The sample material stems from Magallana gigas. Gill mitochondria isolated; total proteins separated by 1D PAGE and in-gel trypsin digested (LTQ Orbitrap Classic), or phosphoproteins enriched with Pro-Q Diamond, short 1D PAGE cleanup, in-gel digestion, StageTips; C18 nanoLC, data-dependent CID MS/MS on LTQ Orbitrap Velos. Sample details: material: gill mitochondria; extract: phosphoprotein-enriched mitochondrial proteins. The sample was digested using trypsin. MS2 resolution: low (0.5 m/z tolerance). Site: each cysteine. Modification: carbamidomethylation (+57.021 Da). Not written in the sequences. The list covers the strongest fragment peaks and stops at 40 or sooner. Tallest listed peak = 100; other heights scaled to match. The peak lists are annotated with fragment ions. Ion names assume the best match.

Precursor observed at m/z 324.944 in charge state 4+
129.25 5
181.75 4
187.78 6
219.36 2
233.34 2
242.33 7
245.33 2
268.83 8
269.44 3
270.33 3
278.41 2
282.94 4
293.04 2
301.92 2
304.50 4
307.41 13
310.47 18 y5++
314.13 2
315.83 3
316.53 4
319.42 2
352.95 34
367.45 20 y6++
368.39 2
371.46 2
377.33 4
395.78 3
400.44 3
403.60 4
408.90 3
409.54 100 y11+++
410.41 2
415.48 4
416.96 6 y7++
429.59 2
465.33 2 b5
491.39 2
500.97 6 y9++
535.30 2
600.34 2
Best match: APKPAVLEESKK
Conf.: confident, 99%
Competing matches: nothing close
Modifications: none; Chemical formula: C58H101N15O18; Bond coverage: 5 of 11; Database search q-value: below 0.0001; Residues whose order the peaks leave open: P2-K3, P4-A5, E8-K12